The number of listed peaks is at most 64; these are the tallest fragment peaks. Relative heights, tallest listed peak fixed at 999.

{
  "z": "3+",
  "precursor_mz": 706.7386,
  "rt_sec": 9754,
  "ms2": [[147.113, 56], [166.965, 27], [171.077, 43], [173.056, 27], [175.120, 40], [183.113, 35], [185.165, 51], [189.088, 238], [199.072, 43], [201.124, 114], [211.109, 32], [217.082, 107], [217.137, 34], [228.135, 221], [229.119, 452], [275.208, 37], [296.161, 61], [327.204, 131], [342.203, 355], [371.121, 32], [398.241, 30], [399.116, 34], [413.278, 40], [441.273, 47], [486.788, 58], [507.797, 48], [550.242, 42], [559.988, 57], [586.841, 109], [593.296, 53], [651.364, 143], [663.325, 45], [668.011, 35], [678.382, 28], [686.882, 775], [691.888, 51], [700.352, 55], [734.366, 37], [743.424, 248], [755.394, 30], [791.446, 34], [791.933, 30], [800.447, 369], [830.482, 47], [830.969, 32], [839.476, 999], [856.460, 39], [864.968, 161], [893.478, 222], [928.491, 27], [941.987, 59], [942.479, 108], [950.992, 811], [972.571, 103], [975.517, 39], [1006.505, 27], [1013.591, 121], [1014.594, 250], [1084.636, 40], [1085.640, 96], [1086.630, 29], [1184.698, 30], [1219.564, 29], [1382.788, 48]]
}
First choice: VELVPPTPAEIPTAIQ(+0.98)SVKK
Chance of being right: 0.70
Peak labels: y16++ 839.476; b2 229.119; b3 342.203; a2 201.124; y9 972.571; y10 1085.640; int(PPT) 296.161; y9++ 486.788; y1 147.113; int(PPTPAE) 593.296; y13++ 691.888; y13 1382.788; y16-H2O++ 830.482; b4 441.273; a4 413.278; y2 275.208; b2-H2O 211.109; y16-NH3++ 830.969

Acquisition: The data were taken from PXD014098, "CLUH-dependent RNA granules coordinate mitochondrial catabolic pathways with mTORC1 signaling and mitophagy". The sample originates from Mus musculus. Sample details: material: primary hepatocytes; genotype: liver-specific Cluh knockout. The proteins were cleaved with trypsin. Instrument and fragmentation method: Q Exactive, HCD.